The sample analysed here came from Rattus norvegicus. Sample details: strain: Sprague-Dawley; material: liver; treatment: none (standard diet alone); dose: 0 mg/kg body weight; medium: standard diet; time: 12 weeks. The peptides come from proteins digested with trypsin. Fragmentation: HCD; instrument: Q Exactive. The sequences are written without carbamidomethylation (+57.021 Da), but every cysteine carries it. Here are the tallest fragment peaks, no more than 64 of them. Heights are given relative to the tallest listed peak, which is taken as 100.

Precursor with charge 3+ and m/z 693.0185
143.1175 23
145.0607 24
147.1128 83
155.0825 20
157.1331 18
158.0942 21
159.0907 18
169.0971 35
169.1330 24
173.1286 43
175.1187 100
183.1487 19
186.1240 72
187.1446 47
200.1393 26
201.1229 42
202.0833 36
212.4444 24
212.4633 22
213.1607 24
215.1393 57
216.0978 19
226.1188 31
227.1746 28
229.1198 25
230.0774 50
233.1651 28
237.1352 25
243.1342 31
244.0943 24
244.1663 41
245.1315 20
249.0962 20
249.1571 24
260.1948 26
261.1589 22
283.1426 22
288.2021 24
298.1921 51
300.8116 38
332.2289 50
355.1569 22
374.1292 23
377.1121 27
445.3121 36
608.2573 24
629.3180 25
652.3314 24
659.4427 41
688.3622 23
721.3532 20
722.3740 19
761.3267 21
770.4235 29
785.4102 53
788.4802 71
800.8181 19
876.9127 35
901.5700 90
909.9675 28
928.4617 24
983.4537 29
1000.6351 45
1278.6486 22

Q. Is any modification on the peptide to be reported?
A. Yes. What should be reported: oxidation on M5.

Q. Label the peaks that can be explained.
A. 147.1128 y_1 | 332.2289 y_3 | 445.3121 y_4 | 659.4427 y_6 | 788.4802 y_7 | 901.5700 y_8 | 1000.6351 y_9 | 909.9675 y_15(2+) | 145.0607 b_2 | 374.1292 b_4 | 770.4235 y_13-17(2+) | 377.1121 internal NDM[+15.9949]

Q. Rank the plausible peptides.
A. GSNDM[+15.9949]QYQHVIETLIGKK
Confidence: very strong

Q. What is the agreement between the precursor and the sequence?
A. Calculation gives m/z 693.0176, hence an error of +1.3 ppm.